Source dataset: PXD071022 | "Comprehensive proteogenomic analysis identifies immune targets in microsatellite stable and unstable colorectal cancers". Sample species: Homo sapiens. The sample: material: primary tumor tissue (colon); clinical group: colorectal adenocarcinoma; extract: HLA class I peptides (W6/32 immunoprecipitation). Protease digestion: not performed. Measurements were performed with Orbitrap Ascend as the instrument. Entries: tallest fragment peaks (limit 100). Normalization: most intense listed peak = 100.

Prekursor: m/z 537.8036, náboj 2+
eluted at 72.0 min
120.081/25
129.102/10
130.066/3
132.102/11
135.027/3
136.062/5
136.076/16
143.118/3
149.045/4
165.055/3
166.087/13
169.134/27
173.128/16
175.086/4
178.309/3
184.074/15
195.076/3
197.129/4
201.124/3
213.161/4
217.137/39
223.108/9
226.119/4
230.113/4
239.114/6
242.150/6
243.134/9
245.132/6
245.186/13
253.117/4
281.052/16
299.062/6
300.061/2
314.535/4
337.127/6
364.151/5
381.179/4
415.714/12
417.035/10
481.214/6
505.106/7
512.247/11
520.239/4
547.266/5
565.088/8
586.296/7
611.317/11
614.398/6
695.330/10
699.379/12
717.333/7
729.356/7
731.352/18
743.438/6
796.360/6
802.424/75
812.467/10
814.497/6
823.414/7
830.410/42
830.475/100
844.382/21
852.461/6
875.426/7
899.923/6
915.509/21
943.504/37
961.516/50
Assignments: 132.102 y1, 245.186 y2, 614.398 y5, 743.438 y6, 830.475 y7, 961.516 y8, 245.132 b2, 731.352 b6, 415.714 b7^2, 943.504 b8, 812.467 y7-H2O, 217.137 a2, 915.509 a8, 213.161 internal VL
Candidate: IMSERNVLL - 99%
Mods: none
Elemental formula: C46H83N13O14S
Calculated mass: 1073.5903 Da
Intensity explained: 39%
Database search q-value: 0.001
Protein match: Serine/threonine-protein kinase Sgk1 (SGK1, O00141)
Protein positions: 143-151
Protein's organism: Homo sapiens
Observed mass: 1073.593 Da
Stretches of unproven order: R5-N6